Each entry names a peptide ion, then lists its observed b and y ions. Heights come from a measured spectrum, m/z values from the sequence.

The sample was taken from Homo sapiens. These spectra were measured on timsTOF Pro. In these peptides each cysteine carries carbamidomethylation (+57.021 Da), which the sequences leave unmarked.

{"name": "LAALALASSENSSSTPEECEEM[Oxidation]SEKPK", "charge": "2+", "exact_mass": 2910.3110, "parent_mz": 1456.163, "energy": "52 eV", "mz": [369.250, 372.261, 440.287, 501.303, 553.371, 588.335, 624.408, 711.440, 735.371, 864.413, 927.515, 993.456, 1041.557, 1153.486, 1282.529, 1508.624], "intensity": [1.00, 0.64, 0.85, 0.97, 0.62, 0.52, 0.46, 0.24, 0.11, 0.36, 0.73, 0.70, 0.28, 0.47, 0.46, 0.16], "label": ["b4", "y3", "b5", "y4", "b6", "y5", "b7", "b8", "y6", "y7", "b10", "y8", "b11", "y9", "y10", "y12"]}

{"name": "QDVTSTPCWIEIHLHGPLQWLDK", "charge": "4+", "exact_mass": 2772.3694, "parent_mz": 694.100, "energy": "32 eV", "mz": [244.093, 262.140, 375.224, 444.209, 478.764, 531.241, 547.293, 561.303, 632.289, 672.365, 689.362, 728.907, 729.341, 793.428, 849.970, 889.372, 943.010, 956.520, 1023.025, 1071.551, 1093.579, 1122.075, 1206.663], "intensity": [0.50, 0.32, 0.40, 0.37, 0.30, 0.45, 0.43, 0.87, 0.58, 0.40, 0.24, 0.66, 0.09, 1.00, 0.42, 0.26, 0.36, 0.36, 0.07, 0.20, 0.28, 0.28, 0.22], "label": ["b2", "y2", "y3", "b4", "y8++", "b5", "y9++", "y4", "b6", "y11++", "y5", "y12++", "b7", "y13++", "y14++", "b8", "y15++", "y8", "y16++", "y17++", "y9", "y18++", "y10"]}

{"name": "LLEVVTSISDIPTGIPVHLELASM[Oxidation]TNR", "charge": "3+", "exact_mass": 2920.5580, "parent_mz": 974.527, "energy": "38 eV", "mz": [356.218, 455.286, 554.355, 655.403, 692.356, 742.435, 855.519, 933.001, 942.551, 990.515, 1034.031, 1090.573, 1134.089, 1170.662, 1184.612, 1234.147, 1383.705], "intensity": [1.00, 0.88, 0.15, 0.28, 1.00, 0.38, 0.24, 0.55, 0.22, 0.84, 0.49, 0.57, 0.23, 0.11, 0.44, 0.22, 0.39], "label": ["b3", "b4", "b5", "b6", "y12++", "b7", "b8", "y17++", "b9", "y18++", "y19++", "y20++", "y21++", "b11", "y22++", "y23++", "y12"]}

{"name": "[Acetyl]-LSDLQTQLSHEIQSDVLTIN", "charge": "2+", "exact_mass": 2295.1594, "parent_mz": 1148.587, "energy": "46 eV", "mz": [347.193, 358.161, 460.277, 471.245, 559.345, 599.304, 700.351, 761.404, 941.494, 1028.526, 1268.648, 1294.627, 1407.711], "intensity": [0.48, 0.73, 0.55, 0.50, 0.29, 1.00, 0.10, 0.53, 0.72, 0.45, 0.24, 0.38, 0.09], "label": ["y3", "b3", "y4", "b4", "y5", "b5", "b6", "y7", "b8", "b9", "y11", "b11", "b12"]}

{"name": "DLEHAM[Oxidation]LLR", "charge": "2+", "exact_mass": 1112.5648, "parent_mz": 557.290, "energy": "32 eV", "mz": [288.203, 358.161, 401.287, 495.220, 548.323, 619.360, 713.292, 756.419, 826.376, 885.461, 939.460], "intensity": [0.57, 0.50, 0.94, 0.45, 0.52, 1.00, 0.52, 0.46, 0.10, 0.45, 0.12], "label": ["y2", "b3", "y3", "b4", "y4", "y5", "b6", "y6", "b7", "y7", "b8"]}

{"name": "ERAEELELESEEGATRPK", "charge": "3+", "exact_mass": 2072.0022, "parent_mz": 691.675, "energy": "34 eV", "mz": [244.166, 286.679, 315.190, 357.188, 379.711, 400.267, 429.204, 444.233, 485.746, 486.231, 487.749, 501.314, 550.267, 552.270, 572.352, 593.783, 608.812, 615.273, 629.373, 658.304, 728.357, 758.416, 837.379, 857.400, 887.458, 894.437, 915.429, 970.484, 972.487, 974.490, 1099.527, 1103.533, 1186.559, 1216.617, 1315.601], "intensity": [0.25, 0.20, 0.37, 0.12, 0.20, 0.19, 0.36, 0.32, 0.17, 0.24, 0.28, 0.21, 0.18, 0.04, 0.23, 0.25, 0.22, 0.34, 1.00, 0.19, 0.18, 0.66, 0.20, 0.70, 0.16, 0.28, 0.19, 0.21, 0.25, 0.15, 0.19, 0.04, 0.18, 0.13, 0.08], "label": ["y2", "y5++", "y6++", "b3", "y7++", "y3", "b7++", "y8++", "b8++", "b4", "y9++", "y4", "b9++", "y10++", "y5", "b10++", "y11++", "b5", "y6", "b11++", "b6", "y7", "b15++", "b7", "y8", "y16++", "b16++", "b8", "y17++", "y9", "b9", "y10", "b10", "y11", "b11"]}

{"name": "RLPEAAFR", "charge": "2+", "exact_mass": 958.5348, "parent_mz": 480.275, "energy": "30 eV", "mz": [270.192, 322.187, 367.245, 393.224, 464.262, 496.288, 567.325, 593.304, 638.362, 690.357, 785.430, 803.441], "intensity": [0.21, 0.15, 0.29, 0.25, 0.36, 1.00, 0.54, 0.27, 0.56, 1.00, 0.24, 0.36], "label": ["b2", "y2", "b3", "y3", "y4", "b4", "b5", "y5", "b6", "y6", "b7", "y7"]}

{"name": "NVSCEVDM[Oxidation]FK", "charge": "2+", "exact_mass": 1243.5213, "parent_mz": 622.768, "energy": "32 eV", "mz": [214.119, 294.181, 441.217, 556.244, 590.224, 655.312, 784.355, 944.385, 1031.417], "intensity": [0.30, 0.21, 0.28, 0.66, 0.61, 1.00, 0.44, 0.61, 0.98], "label": ["b2", "y2", "y3", "y4", "b5", "y5", "y6", "y7", "y8"]}

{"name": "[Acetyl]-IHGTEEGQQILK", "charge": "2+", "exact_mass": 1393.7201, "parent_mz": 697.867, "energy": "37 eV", "mz": [260.197, 293.161, 350.182, 373.281, 451.230, 501.340, 580.273, 686.420, 709.315, 815.462, 894.395, 944.505, 1022.454, 1045.552, 1102.574, 1135.538], "intensity": [1.00, 0.66, 0.45, 0.59, 0.60, 0.14, 0.24, 0.84, 0.61, 0.53, 0.58, 0.49, 0.64, 0.48, 0.86, 0.72], "label": ["y2", "b2", "b3", "y3", "b4", "y4", "b5", "y6", "b6", "y7", "b8", "y8", "b9", "y9", "y10", "b10"]}